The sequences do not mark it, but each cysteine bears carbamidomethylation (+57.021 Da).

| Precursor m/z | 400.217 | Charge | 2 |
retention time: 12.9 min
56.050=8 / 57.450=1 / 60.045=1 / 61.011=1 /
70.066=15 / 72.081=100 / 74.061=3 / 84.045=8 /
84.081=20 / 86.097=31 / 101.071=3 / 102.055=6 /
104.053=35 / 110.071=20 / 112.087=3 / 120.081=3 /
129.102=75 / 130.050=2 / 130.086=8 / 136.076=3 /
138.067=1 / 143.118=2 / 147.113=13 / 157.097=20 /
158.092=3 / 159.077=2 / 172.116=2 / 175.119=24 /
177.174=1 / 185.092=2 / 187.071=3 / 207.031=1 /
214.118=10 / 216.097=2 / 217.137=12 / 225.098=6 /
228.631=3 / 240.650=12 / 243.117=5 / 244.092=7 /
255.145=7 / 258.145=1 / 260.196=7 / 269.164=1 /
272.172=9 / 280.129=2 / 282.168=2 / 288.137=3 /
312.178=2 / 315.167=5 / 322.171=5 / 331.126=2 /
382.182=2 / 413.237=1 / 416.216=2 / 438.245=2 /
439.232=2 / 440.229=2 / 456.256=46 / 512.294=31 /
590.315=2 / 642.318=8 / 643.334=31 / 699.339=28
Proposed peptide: GVMISHR 80%
Fragment assignments: 60.05 is imm S; 72.08 is imm V; 86.10 is imm L/I; 104.05 is imm M; 110.07 is imm H; 112.09 is imm R-NH3; 129.10 is a2; 157.10 is b2; 158.09 is y1-NH3; 175.12 is y1; 225.10 is int(SH); 288.14 is b3; 312.18 is y2; 322.17 is y5²⁺; 382.18 is y3-NH3; 512.29 is y4; 643.33 is y5

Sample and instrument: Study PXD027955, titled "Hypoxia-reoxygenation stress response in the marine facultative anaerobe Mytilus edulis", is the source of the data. The specimen is from Mytilus edulis. Recorded for this sample: material: digestive gland mitochondria; extract: phosphoprotein enrichment; treatment: hypoxia-reoxygenation (10 min anoxia, 15 min reoxygenation). Digestion enzyme: trypsin. Instrument used: Q Exactive.